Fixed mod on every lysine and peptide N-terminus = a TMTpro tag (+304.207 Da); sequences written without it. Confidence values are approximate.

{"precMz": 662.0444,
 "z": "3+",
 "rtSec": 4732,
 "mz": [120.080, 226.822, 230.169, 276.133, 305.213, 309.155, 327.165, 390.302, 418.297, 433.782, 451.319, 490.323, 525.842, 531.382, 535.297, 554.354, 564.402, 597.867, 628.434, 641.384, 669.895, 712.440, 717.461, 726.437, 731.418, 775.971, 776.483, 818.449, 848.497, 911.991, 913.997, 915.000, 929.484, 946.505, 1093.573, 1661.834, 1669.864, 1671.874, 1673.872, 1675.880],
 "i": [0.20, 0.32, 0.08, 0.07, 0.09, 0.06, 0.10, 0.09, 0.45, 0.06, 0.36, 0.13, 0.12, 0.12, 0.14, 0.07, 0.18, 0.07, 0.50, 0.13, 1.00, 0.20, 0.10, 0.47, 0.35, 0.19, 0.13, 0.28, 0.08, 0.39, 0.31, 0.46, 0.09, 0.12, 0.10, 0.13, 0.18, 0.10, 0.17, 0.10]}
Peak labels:
- y1, 451.319
- b1, 418.297
- b2, 531.382
- b3, 717.461
- b4, 848.497
- a1, 390.302
- cleaved tag, 305.213
Peptide: LIWMVGERDEK (90%)
PTMs: only the fixed ones
Formula: C77[13C]14H148N18[15N]4O24S
Theoretical neutral mass: 1983.1109 Da
Intensity explained: 15%
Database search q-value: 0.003
From protein: Predicted hydrolase or acyltransferase (Bd3483, Q6MHQ7)
Location: 196-206
Protein's organism: Bdellovibrio bacteriovorus
Order taken from the database: V5-E10
Likely co-fragmented peptide: KELAGSSGLVFQSPVFVNR, charge 4, m/z 661.63; its peaks: y4 535.297, y6 731.418, y7 818.449, y8 946.505, y9 1093.573

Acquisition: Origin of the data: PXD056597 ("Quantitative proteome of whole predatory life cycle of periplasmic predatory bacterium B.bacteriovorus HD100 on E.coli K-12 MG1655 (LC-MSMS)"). The sample was prepared from Bdellovibrio bacteriovorus HD100. The sample: strain: HD100 and K-12 MG1655; material: cell pellet; genotype: wild type; medium: Ca/HEPES buffer. Enzyme: trypsin. Instrument used: Orbitrap Fusion Lumos.